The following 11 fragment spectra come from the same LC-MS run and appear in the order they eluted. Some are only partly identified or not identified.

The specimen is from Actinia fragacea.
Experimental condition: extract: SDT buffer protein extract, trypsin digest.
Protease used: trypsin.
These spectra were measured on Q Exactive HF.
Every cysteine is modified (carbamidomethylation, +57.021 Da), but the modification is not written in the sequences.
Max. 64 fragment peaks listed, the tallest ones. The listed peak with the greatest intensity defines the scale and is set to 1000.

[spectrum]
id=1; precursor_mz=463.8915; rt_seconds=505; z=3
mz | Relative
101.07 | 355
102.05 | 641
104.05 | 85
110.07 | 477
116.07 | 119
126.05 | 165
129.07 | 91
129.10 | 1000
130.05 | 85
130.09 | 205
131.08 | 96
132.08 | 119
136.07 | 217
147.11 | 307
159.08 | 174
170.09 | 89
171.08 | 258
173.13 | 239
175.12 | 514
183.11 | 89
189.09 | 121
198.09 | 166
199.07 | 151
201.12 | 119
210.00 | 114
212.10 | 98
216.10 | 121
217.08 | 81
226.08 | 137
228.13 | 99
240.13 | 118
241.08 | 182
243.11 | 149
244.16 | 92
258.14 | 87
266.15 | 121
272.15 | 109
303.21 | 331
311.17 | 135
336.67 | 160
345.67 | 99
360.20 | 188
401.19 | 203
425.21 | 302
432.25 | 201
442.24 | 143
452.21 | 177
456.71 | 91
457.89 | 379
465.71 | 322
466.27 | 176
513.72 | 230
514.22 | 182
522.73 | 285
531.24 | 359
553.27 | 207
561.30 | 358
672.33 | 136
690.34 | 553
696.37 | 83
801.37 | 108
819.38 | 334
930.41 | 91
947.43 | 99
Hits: no peptide assigned

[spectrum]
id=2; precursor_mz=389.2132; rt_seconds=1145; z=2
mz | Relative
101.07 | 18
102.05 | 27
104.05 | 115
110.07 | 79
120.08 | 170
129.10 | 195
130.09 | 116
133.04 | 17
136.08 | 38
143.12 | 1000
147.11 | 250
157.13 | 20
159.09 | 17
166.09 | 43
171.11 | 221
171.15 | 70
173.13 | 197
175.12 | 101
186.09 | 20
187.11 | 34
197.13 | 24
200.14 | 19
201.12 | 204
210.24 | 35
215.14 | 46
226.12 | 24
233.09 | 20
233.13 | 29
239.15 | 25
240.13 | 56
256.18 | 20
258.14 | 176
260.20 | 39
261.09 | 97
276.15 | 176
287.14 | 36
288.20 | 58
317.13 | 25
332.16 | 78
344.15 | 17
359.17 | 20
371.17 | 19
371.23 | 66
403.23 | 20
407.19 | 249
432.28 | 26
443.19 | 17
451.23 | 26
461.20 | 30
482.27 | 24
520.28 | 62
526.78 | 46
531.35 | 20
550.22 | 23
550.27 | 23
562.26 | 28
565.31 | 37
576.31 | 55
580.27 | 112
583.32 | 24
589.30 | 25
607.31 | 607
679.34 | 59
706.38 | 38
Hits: {"VSALMEK": "70%", "something unlisted": "30%"}
Ion assignments: 102.05 [E immonium]; 104.05 [M immonium]; 129.10 [y1-H2O+]; 130.09 [y1-NH3+]; 147.11 [y1+]; 187.11 [b2+]; 240.13 [b3-H2O+]; 258.14 [b3+]; 276.15 [y2+]; 371.23 [b4+]; 407.19 [y3+]; 520.28 [y4+]

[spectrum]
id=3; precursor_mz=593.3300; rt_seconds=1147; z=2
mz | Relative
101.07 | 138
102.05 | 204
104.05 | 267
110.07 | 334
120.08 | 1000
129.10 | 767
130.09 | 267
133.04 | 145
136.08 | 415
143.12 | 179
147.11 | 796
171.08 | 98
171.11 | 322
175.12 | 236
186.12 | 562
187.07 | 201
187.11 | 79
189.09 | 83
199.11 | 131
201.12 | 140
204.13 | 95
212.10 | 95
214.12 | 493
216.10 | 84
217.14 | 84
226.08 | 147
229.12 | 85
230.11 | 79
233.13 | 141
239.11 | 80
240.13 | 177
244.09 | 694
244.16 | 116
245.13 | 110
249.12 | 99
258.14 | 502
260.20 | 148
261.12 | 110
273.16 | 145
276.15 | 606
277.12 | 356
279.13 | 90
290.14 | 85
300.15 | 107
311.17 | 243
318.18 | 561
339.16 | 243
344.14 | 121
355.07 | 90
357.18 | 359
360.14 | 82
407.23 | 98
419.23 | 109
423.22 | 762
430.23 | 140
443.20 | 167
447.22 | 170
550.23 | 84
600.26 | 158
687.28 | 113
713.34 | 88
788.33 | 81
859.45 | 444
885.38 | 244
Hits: no reliable match

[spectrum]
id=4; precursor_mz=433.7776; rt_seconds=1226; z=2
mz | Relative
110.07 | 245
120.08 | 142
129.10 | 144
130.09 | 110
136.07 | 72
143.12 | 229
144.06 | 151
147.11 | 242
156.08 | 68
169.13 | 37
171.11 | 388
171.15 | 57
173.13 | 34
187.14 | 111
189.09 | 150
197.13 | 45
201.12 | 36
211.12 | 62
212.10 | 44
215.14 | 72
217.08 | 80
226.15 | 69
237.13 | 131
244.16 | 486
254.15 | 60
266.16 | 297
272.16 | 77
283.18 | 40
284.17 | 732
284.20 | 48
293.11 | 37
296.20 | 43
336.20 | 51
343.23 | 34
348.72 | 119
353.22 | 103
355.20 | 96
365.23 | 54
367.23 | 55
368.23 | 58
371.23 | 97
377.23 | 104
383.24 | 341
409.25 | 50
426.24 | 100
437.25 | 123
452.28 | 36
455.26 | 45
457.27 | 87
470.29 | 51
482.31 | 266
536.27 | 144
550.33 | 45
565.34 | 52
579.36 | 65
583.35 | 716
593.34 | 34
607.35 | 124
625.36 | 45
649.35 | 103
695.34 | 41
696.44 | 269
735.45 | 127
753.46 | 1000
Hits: {"LGLTVVHK": "99%"}
Ion assignments: 110.07 [H immonium]; 129.10 [y1-H2O+]; 130.09 [y1-NH3+]; 143.12 [a2+]; 147.11 [y1+]; 171.11 [b2+]; 173.13 [internal-TV-CO]; 187.14 [internal-LT-CO]; 197.13 [internal-LT-H2O]; 201.12 [internal-TV]; 215.14 [internal-LT]; 237.13 [internal-VH]; 254.15 [internal-GLT-H2O]; 266.16 [y2-H2O+]; 272.16 [internal-GLT]; 283.18 [y5-H2O++]; 284.17 [y2+]; 284.20 [b3+]; 336.20 [internal-VVH]; 348.72 [y6++]; 365.23 [y3-H2O+]; 367.23 [b4-H2O+]; 368.23 [y7-H2O++]; 371.23 [internal-GLTV]; 377.23 [y7++]; 383.24 [y3+]; 437.25 [internal-TVVH]; 482.31 [y4+]; 565.34 [y5-H2O+]; 583.35 [y5+]; 696.44 [y6+]; 735.45 [y7-H2O+]; 753.46 [y7+]

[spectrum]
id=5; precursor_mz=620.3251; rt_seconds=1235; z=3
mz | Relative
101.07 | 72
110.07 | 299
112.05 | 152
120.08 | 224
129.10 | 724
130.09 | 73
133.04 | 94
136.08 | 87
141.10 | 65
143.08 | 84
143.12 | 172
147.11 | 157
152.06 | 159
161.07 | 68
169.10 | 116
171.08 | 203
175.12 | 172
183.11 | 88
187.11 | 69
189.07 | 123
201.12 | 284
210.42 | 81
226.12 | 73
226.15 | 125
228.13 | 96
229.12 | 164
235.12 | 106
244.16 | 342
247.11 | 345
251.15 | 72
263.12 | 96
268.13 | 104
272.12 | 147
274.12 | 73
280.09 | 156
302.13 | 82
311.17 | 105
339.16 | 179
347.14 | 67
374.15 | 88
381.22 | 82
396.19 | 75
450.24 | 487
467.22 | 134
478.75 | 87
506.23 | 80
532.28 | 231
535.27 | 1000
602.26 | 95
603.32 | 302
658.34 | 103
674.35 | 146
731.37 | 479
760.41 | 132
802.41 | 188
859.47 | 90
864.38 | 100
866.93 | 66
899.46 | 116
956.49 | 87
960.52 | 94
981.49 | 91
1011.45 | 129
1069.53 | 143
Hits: unassigned

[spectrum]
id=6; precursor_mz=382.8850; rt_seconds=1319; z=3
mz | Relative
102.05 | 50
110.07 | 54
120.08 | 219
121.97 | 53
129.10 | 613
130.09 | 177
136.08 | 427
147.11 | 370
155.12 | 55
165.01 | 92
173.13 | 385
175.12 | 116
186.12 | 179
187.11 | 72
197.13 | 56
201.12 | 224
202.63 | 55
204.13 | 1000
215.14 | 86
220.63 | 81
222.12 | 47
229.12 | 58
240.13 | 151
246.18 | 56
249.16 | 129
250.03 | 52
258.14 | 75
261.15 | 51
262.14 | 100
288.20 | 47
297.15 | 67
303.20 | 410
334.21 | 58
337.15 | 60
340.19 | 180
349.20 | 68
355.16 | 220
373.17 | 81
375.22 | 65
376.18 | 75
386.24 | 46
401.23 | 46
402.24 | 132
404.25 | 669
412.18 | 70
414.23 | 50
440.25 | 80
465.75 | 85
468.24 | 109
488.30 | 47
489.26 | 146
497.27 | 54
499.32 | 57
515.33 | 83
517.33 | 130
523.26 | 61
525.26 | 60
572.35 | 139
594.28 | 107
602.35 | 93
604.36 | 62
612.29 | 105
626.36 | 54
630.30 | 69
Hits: {"DKELGSLTVGK": "99%"}
Ion assignments: 102.05 [E immonium]; 129.10 [y1-H2O+]; 130.09 [y1-NH3+]; 147.11 [y1+]; 173.13 [internal-SL-CO]; 186.12 [y2-H2O+]; 187.11 [y2-NH3+]; 197.13 [internal-LT-H2O]; 201.12 [internal-SL]; 202.63 [y4++]; 204.13 [y2+]; 215.14 [internal-LT]; 240.13 [internal-KE-H2O]; 258.14 [internal-KE]; 303.20 [y3+]; 355.16 [b3-H2O+]; 373.17 [b3+]; 386.24 [y4-H2O+]; 404.25 [y4+]; 468.24 [b4-H2O+]; 499.32 [y5-H2O+]; 517.33 [y5+]; 525.26 [b5-H2O+]; 604.36 [y6+]; 612.29 [b6-H2O+]; 630.30 [b6+]

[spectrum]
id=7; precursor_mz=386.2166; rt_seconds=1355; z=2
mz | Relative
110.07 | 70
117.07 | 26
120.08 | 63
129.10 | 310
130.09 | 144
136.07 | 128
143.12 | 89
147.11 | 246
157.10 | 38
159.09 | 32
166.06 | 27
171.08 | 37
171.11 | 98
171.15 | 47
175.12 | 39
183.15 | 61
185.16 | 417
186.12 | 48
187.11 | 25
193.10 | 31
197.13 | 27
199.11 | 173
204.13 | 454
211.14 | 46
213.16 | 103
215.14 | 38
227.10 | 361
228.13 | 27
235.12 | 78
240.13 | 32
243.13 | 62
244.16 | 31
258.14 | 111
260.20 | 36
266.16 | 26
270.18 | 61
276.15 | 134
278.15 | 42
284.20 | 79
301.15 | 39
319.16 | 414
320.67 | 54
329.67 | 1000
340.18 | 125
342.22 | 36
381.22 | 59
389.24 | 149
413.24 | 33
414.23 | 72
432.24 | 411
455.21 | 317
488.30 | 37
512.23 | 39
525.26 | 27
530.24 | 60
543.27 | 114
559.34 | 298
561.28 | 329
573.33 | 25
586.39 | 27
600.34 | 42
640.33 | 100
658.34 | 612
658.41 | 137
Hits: {"IPEGEVK": "60%", "something unlisted": "40%"}
Ion assignments: 129.10 [y1-H2O+]; 130.09 [y1-NH3+]; 147.11 [y1+]; 183.15 [a2+]; 211.14 [b2+]; 320.67 [y6-H2O++]; 329.67 [y6++]; 340.18 [b3+]; 414.23 [y4-H2O+]; 432.24 [y4+]; 512.23 [internal-PEGEV]; 543.27 [y5-H2O+]; 561.28 [y5+]; 640.33 [y6-H2O+]; 658.34 [y6+]

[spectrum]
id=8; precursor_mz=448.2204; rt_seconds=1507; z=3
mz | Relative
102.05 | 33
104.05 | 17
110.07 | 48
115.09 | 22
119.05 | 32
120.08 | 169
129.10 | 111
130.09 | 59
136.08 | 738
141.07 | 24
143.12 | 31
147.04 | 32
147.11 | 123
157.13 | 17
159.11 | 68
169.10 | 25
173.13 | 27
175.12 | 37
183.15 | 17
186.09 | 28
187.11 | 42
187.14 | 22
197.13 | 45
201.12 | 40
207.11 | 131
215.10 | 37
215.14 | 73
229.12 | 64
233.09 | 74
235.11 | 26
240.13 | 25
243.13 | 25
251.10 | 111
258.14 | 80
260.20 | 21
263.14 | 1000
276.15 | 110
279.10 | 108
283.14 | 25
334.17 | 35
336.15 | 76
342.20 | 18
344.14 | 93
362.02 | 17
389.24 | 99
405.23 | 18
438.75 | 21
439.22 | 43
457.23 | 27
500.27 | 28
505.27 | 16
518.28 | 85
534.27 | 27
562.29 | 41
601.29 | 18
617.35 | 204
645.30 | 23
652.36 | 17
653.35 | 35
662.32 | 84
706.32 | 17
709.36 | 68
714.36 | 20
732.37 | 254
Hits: unassigned

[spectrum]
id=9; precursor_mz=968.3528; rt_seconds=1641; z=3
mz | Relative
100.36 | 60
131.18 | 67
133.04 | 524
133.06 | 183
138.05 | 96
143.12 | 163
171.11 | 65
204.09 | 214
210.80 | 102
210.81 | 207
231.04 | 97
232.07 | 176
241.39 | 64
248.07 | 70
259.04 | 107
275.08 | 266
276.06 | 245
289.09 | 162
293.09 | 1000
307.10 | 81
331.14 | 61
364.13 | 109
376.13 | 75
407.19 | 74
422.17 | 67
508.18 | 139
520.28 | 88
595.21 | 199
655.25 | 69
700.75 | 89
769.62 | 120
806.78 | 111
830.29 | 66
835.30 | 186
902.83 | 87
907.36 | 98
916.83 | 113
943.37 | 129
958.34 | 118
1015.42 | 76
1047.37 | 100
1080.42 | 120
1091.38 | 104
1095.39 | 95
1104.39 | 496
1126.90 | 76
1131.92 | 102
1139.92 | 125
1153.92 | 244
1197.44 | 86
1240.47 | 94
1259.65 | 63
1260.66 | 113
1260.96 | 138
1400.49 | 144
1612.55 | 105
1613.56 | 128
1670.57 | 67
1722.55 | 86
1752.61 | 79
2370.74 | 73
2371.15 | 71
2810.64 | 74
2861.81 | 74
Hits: unidentified

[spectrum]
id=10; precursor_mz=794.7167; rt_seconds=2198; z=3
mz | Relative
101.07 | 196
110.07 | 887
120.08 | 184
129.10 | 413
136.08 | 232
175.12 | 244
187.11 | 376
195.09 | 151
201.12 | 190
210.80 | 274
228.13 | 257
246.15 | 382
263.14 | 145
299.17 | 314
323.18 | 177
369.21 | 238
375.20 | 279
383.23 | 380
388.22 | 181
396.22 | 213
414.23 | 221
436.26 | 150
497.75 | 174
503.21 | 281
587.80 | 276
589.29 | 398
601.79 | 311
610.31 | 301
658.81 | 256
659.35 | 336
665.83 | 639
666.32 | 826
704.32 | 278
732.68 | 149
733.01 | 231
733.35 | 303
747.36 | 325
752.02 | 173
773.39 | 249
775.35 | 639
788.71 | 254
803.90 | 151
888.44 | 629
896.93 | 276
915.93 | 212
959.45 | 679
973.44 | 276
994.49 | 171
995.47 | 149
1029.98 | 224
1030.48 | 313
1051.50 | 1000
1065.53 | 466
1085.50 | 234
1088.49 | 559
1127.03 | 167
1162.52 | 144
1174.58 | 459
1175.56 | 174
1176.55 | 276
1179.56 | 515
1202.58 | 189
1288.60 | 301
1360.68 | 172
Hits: unidentified

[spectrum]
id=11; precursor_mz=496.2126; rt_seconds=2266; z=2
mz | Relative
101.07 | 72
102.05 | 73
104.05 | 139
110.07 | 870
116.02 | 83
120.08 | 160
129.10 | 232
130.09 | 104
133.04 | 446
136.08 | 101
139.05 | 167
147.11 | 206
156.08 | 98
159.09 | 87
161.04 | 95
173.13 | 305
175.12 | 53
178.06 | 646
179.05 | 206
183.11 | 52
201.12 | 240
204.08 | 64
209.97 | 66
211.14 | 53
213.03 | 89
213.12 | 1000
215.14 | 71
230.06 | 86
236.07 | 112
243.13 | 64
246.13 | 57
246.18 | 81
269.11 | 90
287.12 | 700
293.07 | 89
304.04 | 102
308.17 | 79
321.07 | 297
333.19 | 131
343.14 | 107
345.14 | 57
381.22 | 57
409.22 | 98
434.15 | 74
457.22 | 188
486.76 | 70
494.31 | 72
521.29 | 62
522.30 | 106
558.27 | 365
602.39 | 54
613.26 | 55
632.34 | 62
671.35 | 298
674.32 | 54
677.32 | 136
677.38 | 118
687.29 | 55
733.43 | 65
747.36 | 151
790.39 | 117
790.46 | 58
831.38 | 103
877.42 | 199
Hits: unidentified